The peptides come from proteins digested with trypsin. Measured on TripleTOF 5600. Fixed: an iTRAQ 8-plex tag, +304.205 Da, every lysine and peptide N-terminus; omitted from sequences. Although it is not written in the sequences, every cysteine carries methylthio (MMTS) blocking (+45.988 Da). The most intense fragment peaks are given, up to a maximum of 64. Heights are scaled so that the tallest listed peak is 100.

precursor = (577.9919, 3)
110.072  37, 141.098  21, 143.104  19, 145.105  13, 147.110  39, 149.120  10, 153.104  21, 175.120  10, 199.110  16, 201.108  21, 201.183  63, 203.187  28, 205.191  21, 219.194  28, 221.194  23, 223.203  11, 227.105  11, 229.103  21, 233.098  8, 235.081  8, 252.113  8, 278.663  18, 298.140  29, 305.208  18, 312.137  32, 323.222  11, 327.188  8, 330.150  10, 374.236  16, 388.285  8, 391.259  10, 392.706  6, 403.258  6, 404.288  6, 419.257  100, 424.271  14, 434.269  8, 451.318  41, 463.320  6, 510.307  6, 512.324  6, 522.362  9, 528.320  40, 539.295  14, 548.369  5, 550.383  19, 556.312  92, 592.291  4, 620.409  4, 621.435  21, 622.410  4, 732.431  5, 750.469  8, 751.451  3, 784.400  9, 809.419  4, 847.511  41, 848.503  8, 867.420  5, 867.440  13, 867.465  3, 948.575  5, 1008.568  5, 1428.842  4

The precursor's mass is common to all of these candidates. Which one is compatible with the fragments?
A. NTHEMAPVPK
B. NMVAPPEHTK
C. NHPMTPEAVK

The answer is C. Matched b and y ion counts: 3 for A, 2 for B and 13 for C.

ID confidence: confident
Assigned peaks:
451.318 y1
550.383 y2
621.435 y3
750.469 y4
847.511 y5
424.271 y5^2
948.575 y6
419.257 b1
556.312 b2
278.663 b2^2
327.188 b3^2
784.400 b4
392.706 b4^2
539.295 b2-NH3
867.440 b5-H2O
391.259 a1
528.320 a2
199.110 internal TP
201.108 internal PM-CO
227.105 internal PE
229.103 internal PM
233.098 internal MT
298.140 internal PEA
312.137 internal PMT-H2O
330.150 internal PMT
110.072 imm(H)